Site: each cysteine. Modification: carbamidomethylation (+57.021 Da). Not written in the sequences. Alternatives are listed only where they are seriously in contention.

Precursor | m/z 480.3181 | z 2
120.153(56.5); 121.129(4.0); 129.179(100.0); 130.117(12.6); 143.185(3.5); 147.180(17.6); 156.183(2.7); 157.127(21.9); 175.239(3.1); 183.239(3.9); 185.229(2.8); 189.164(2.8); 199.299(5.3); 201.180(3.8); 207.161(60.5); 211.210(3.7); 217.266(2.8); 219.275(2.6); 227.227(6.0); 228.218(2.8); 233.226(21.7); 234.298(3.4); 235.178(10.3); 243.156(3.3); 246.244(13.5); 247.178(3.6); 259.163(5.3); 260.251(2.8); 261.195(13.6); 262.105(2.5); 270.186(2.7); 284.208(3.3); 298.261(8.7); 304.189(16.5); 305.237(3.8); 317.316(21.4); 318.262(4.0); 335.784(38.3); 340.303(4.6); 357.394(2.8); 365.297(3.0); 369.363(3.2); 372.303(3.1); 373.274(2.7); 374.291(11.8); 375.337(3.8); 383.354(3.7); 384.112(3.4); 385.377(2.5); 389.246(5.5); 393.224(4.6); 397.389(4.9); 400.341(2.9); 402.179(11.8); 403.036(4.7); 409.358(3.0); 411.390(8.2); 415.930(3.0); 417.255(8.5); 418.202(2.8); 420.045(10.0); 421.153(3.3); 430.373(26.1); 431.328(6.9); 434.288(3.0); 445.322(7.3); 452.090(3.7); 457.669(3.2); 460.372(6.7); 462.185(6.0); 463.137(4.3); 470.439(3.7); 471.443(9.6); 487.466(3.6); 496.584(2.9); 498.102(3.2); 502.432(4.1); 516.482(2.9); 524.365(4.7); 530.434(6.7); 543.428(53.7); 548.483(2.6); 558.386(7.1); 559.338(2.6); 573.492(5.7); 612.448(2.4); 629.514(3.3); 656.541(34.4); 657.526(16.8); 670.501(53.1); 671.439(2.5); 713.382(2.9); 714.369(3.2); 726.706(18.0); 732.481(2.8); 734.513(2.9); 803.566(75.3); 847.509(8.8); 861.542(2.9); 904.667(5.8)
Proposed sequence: GVFLLLAVK
How sure: weak, 60%
Next best: none in contention
Measured neutral mass: 958.622 Da
Fragment ions:
417.255,b4

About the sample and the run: Recorded for this sample: run type: standard. Fragmentation by HCD. Sample: chemically synthesised peptides.